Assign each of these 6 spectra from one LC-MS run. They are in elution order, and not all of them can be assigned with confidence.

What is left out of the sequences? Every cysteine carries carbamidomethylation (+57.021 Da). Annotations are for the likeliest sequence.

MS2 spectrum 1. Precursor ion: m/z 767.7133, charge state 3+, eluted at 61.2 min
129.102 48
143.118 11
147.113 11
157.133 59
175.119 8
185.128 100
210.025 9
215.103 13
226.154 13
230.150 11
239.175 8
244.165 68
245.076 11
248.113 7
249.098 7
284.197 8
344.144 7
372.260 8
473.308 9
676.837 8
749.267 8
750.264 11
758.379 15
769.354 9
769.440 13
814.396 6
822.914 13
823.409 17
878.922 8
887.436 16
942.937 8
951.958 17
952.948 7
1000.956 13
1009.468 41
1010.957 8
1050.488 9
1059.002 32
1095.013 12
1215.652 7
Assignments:
147.113: y1+ +K
244.165: y2+ +P
372.260: y3+ +K
473.308: y4+ +T
822.914: y15++
887.436: y16++ +E
951.958: y17++ +E
1009.468: y18++ +D
1059.002: y19++ +V
185.128: b2+ +LA
284.197: b3+ +V
129.102: y1-H2O+
226.154: y2-H2O+
814.396: y15-NH3++
878.922: y16-NH3++
1000.956: y18-NH3++
1050.488: y19-NH3++
157.133: a2+
215.103: int. VD
230.150: int. TK
245.076: int. DE
344.144: int. VDE
823.409: y15++ iso1
ID: LAVDEEENADN[Deamidated]NTKANVTKPK
Confidence: very low
Other candidates: LAVDEEENADNN[Deamidated]TKANVTKPK (very low); LAVDEEENADNNTKAN[Deamidated]VTKPK (very low); LAVDEEEN[Deamidated]ADNNTKANVTKPK (very low)

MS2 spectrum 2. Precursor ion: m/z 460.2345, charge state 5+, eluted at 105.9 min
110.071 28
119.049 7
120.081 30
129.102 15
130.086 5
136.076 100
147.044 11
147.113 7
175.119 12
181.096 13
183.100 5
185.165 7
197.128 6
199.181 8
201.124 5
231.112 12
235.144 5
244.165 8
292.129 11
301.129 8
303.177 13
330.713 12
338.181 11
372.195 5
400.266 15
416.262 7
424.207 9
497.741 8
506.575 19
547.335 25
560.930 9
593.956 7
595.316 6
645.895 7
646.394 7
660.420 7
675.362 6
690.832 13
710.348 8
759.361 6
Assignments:
175.119: y1+ +R
338.181: y2+ +Y
595.316: y4+ +KE
710.348: y5+ +D
424.207: y6++ +H
497.741: y7++ +F
690.832: y11++
759.361: y12++ +H
506.575: y12+++
560.930: y13+++ +Y
593.956: y14+++ +V
292.129: b2+ +YQ
201.124: int. SL
301.129: int. YH
110.071: immonium H
120.081: immonium F
136.076: immonium Y
ID: YQLLVYHADSLFHDKEYR
Confidence: high

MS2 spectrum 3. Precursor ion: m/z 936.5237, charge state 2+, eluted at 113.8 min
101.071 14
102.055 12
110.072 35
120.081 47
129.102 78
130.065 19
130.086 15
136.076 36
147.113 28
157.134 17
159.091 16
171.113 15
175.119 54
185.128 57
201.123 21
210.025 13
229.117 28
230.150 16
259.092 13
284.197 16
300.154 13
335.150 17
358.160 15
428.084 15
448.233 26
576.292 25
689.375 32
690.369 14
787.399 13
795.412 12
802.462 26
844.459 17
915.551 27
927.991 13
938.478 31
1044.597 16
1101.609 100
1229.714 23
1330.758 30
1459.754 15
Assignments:
175.119: y1+ +R
335.150: y2+ +C
448.233: y3+ +L
576.292: y4+ +Q
689.375: y5+ +L
802.462: y6+ +L
915.551: y7+ +L
1044.597: y8+ +E
1101.609: y9+ +G
1229.714: y10+ +K
1330.758: y11+ +T
844.459: y14++ +VEE
185.128: b2+ +LA
284.197: b3+ +V
157.134: a2+
927.991: parent-NH3++
171.113: int. AV
201.123: int. VE-CO
229.117: int. VE
230.150: int. TK
259.092: int. EE
300.154: int. AVE
358.160: int. VEE
101.071: immonium Q
102.055: immonium E
ID: LAVEETKGELLLQLCR
Confidence: fairly high

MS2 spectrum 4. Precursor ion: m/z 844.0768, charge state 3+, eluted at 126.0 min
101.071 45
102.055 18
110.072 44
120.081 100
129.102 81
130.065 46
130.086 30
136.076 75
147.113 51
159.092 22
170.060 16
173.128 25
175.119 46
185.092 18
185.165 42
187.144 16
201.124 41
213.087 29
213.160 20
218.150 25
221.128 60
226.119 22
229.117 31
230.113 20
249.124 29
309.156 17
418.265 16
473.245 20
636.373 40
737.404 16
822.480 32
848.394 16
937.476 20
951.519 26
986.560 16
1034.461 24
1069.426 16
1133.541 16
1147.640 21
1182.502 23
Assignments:
147.113: y1+ +K
218.150: y2+ +A
418.265: y4+ +TV
636.373: y6+ +FA
822.480: y8+ +SV
951.519: y9+ +E
249.124: b2+ +TF
848.394: b7+
1034.461: b9+ +AD
1133.541: b10+ +V
129.102: y1-H2O+
130.086: y1-NH3+
201.124: y2-NH3+
221.128: a2+
230.113: int. TQ
101.071: immonium Q
102.055: immonium E
110.072: immonium H
120.081: immonium F
ID: TFTFDHVADVDTTQESVFATVAK as its M+1 isotope
Confidence: fairly high

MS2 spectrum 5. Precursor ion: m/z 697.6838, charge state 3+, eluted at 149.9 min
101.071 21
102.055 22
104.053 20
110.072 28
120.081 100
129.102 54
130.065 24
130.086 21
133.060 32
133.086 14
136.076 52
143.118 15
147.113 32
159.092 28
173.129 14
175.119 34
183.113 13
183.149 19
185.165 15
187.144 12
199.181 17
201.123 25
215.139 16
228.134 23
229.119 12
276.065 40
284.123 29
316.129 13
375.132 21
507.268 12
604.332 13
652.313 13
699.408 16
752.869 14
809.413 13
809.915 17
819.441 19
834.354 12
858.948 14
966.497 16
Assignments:
175.119: y1+ +R
507.268: y4+ +FQG
819.441: y8+
966.497: y9+ +F
752.869: y15++
809.413: y16++ +L
858.948: y17++ +V
276.065: b2+ +DC
375.132: b3+ +V
101.071: immonium Q
104.053: immonium M
110.072: immonium H
120.081: immonium F
809.915: y16++ iso1
ID: DCVVLMAAAGHFAGAIFQGR
Confidence: fairly high

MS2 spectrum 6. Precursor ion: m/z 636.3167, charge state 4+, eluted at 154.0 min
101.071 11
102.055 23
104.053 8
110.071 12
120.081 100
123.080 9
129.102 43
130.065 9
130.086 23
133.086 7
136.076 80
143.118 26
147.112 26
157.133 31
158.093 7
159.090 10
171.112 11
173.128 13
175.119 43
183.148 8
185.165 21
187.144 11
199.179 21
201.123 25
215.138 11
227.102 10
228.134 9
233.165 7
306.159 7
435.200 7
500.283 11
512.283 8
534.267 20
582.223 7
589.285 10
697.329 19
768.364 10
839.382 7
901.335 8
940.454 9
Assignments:
175.119: y1+ +R
306.159: y2+ +M
435.200: y3+ +E
534.267: y4+ +V
697.329: y5+ +Y
768.364: y6+ +A
940.454: y8+ +TA
158.093: y1-NH3+
102.055: a1+
101.071: immonium Q
104.053: immonium M
136.076: immonium Y
ID: EKQPMVPESLADYITAAYVEMR as its M+1 isotope
Confidence: fairly high

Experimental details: The material is from Homo sapiens. The sample: strain: primary erythroid progenitor (CFU-E) cells; material: whole cell lysate; clinical group: healthy donor; treatment: unstimulated, growth factor deprived; method: label-free LC-MS/MS, Q Exactive. Protein cleavage by trypsin. The fragmentation method was HCD.